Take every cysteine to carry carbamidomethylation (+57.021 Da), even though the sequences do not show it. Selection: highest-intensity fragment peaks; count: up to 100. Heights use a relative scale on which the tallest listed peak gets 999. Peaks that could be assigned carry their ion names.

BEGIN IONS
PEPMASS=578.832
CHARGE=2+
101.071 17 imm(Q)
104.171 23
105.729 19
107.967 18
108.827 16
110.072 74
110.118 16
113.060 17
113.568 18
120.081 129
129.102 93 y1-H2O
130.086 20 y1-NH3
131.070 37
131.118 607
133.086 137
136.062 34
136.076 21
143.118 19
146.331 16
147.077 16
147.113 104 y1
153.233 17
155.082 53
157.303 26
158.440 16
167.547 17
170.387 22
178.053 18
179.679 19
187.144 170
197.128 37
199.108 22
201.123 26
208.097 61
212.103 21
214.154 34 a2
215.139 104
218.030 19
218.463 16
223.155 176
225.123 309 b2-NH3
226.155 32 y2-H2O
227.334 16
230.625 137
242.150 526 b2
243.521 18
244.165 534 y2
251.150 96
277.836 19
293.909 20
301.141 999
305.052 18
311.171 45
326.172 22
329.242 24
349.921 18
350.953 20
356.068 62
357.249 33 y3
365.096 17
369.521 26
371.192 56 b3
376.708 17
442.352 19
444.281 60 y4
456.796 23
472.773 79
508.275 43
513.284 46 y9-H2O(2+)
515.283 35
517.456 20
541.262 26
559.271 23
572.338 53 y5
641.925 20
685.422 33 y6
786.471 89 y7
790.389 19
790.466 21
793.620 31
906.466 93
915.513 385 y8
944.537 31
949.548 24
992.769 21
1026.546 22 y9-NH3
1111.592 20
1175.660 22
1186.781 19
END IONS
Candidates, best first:
- LQETLQSLPK: 99%
Calculated mass: 1155.6499 Da
Share of listed intensity explained: 37%
Cleavages seen: 8 of 9
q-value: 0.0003
Source protein: DNA-directed RNA polymerase, mitochondrial (Polrmt, Q8BKF1)
Protein's organism: Mus musculus
Residues the ladder does not order: L1-Q2

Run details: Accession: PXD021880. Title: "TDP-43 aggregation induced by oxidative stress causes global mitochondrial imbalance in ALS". The sample material stems from Mus musculus. Proteins were proteolysed with trypsin. Analysis was carried out on Q Exactive HF. The software merged each recognised isotope cluster into one peak at charge 1.